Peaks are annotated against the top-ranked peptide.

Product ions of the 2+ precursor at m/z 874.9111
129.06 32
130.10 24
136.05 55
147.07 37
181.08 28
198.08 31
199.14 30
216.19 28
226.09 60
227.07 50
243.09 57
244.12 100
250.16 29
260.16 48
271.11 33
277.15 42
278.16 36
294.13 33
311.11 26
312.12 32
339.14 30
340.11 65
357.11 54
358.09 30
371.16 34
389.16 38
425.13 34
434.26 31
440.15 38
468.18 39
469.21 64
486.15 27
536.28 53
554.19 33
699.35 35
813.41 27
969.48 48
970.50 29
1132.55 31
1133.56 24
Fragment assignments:
* 147.07 = y1 +K
* 260.16 = y2 +I
* 389.16 = y3 +E
* 536.28 = y4 +F
* 699.35 = y5 +Y
* 813.41 = y6 +N
* 969.48 = y8 +GV
* 1132.55 = y9 +Y
* 244.12 = b2 +QD
* 357.11 = b3 +L
* 486.15 = b4 +E
* 129.06 = y1-H2O
* 226.09 = b2-H2O
* 339.14 = b3-H2O
* 340.11 = b3-NH3
* 468.18 = b4-H2O
* 469.21 = b4-NH3
* 216.19 = a2
* 136.05 = immonium Y
* 970.50 = y8 isotope
* 1133.56 = y9 isotope
Match: QDLEMYGVNYFEIK
Confidence: near certain, 99%
Modifications: none
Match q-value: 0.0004
Taxon: Homo sapiens
Specificity: one end was not made by the enzyme
Residues the ladder does not order: Q1-D2, G7-V8

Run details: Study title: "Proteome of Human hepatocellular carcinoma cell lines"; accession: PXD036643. Species: Homo sapiens. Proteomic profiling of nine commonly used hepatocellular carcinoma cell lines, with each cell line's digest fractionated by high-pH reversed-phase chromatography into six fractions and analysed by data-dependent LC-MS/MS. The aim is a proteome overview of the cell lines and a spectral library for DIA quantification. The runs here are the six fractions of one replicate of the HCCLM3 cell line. Sample details: run type: fraction series; strain: HCCLM3; material: cultured cells; health: hepatocellular carcinoma; medium: DMEM with 10% fetal bovine serum; extract: whole-cell lysate tryptic peptides, high-pH reversed-phase fractionated; fraction: 4. Protein digestion was performed with trypsin. Instrument and fragmentation method: Q Exactive HF, HCD. Fragments were measured at unit resolution, so match them within 0.5 m/z.